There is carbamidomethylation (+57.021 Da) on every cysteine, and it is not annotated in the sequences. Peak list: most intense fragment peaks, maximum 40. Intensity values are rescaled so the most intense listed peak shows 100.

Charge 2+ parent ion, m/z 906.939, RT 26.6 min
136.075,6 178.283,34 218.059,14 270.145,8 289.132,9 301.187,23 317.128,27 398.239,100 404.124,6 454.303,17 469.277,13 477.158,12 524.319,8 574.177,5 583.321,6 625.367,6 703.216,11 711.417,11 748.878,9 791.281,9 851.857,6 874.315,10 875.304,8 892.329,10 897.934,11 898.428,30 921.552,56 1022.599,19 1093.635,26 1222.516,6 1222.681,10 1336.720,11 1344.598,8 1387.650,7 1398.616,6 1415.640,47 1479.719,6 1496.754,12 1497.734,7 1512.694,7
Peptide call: CGVCNEATPIKNAPPGK - 99%
Formula: C75H125N23O25S2
Matched intensity: 87%
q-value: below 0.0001
Protein: Type 1 phosphatidylinositol 4,5-bisphosphate 4-phosphatase (PIP4P1, Q86T03)
Protein positions: 104-120
Organism: Homo sapiens
Precursor neutral mass: 1811.863 Da
Stretches of unproven order: C1-G2, P9-I10, P15-K17
Assignments:
136.075,6(unassigned) 178.283,34(unassigned) 218.059,14(b2) 270.145,8(int ATP) 289.132,9(a3) 301.187,23(y3) 317.128,27(b3) 398.239,100(y4) 404.124,6(int CNE) 454.303,17(unassigned) 469.277,13(y5) 477.158,12(b4) 524.319,8(int PIKNA) 574.177,5(b5-NH3) 583.321,6(y6) 625.367,6(unassigned) 703.216,11(b6-NH3) 711.417,11(y7) 748.878,9(y14++) 791.281,9(b7) 851.857,6(unassigned) 874.315,10(b8-H2O) 875.304,8(b8-NH3) 892.329,10(b8) 897.934,11(p-H2O++) 898.428,30(p-NH3++) 921.552,56(y9) 1022.599,19(y10) 1093.635,26(y11) 1222.516,6(unassigned) 1222.681,10(y12) 1336.720,11(y13) 1344.598,8(b12) 1387.650,7(a13) 1398.616,6(b13-NH3) 1415.640,47(b13) 1479.719,6(y14-NH3) 1496.754,12(y14) 1497.734,7(unassigned) 1512.694,7(b14)

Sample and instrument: Sampled organism(s): Homo sapiens. Sample details: strain: U2OS; material: cells; genotype: overexpression of TMEM55B-GFP; extract: GFP immunoprecipitation, gel bands. The protease used was trypsin. The instrument was Orbitrap Fusion Lumos, and the fragmentation method was HCD.